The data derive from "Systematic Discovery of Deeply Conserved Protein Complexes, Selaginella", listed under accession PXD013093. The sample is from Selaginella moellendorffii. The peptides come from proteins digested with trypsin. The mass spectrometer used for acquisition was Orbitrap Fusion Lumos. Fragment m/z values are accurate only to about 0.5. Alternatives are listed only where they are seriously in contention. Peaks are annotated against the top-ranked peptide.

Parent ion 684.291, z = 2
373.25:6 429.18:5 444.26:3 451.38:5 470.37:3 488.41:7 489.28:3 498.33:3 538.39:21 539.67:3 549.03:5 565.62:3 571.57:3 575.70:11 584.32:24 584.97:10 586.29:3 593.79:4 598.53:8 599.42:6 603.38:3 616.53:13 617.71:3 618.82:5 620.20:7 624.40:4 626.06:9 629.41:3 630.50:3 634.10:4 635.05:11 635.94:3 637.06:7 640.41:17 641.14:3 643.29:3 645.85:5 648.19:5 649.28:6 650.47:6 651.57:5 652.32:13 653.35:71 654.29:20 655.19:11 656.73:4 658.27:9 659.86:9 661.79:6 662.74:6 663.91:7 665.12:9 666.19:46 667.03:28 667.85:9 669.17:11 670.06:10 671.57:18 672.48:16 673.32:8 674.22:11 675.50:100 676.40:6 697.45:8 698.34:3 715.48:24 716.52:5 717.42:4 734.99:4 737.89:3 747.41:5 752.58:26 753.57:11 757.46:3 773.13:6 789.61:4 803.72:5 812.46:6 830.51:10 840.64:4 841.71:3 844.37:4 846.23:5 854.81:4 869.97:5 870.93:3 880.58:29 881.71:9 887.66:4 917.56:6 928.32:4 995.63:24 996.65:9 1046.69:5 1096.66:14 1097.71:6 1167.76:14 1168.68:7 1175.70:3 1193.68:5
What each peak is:
y3: 451.38
y4: 538.39
y5: 653.35
y6: 752.58
y7: 880.58
y8: 995.63
y9: 1096.66
y10: 1167.76
b5: 488.41
b6: 616.53
b7: 715.48
b8: 830.51
b9: 917.56
b10: 1046.69
b11: 1193.68
b5-H2O: 470.37
b7-H2O: 697.45
b8-H2O: 812.46
b11-H2O: 1175.70
precursor-H2O++: 675.50
b6 13C: 617.71
y5 13C: 654.29
b7-H2O 13C: 698.34
b7 13C: 716.52
y6 13C: 753.57
y7 13C: 881.71
y8 13C: 996.65
y9 13C: 1097.71
y10 13C: 1168.68
Candidate: AEATDQVDSEM[+15.9949]R
Confidence in the match: confident
Modifications: oxidation on M11 | Molecular formula: C52H86N16O25S | Theoretical neutral mass: 1366.5671 Da | Share of listed intensity explained: 47% | Bonds covered: 10 of 11 | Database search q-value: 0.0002 | Order not shown by the fragments: A1-E2